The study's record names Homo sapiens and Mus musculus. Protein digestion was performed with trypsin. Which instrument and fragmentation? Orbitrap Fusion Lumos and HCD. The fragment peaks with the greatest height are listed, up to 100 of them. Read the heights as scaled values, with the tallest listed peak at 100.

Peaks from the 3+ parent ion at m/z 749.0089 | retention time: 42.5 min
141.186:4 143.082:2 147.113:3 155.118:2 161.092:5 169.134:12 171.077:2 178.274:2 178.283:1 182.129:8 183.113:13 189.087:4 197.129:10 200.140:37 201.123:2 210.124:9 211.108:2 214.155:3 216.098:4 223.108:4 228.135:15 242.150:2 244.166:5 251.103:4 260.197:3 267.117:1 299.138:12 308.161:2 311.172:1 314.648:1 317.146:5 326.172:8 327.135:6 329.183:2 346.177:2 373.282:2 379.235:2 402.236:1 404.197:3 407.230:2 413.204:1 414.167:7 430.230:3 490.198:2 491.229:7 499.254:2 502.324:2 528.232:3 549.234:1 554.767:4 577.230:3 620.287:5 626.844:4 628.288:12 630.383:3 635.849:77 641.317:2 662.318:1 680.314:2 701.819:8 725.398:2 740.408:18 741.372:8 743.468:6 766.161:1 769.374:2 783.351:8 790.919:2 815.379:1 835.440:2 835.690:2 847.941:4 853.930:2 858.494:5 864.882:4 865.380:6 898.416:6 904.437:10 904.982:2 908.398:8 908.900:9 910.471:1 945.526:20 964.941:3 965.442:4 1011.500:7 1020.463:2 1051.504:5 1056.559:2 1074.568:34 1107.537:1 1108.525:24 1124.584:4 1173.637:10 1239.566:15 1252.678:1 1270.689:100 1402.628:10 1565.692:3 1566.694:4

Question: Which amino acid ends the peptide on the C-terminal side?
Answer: K, lysine.

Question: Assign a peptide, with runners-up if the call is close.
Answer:
1. TSQLSYYYMGFYIHSC(+57.02)PK (confident)

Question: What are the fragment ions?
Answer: 1108.53 y9 | 1239.57 y10 | 628.29 y5 | 299.14 b3-H2O | 1402.63 y11 | 904.44 y7 | 908.90 y14(2+) 13C | 701.82 y11(2+) | 741.37 y6 | 783.35 y12(2+) | 908.40 y14(2+) | 491.23 y4 | 414.17 int(SYY) | 865.38 y13(2+) 13C | 317.15 b3 | 620.29 y10(2+) | 244.17 y2 | 161.09 a2 | 1051.50 y8 | 965.44 y15(2+) 13C | 554.77 y9(2+) | 189.09 b2 | 864.88 y13(2+) | 1566.69 y12 13C | 1565.69 y12 | 430.23 b4 | 404.20 y3 | 147.11 y1 | 964.94 y15(2+) | 577.23 int(SYYY) | 490.20 int(YYY) | 1020.46 y16-NH3(2+) | 329.18 int(SQL) | 499.25 b5-H2O | 171.08 b2-H2O | 413.20 b4-NH3 | 662.32 b6-H2O | 402.24 a4 | 314.65 y5(2+) | 311.17 int(SQL-H2O)
Likely co-fragmented peptide: QVPVESDLQEIIK (2+, m/z 749.41): 228.14 b2 | 260.20 y2 | 373.28 y3 | 502.32 y4 | 630.38 y5 | 743.47 y6 | 858.49 y7 | 945.53 y8 | 1074.57 y9 | 1173.64 y10 | 1270.69 y11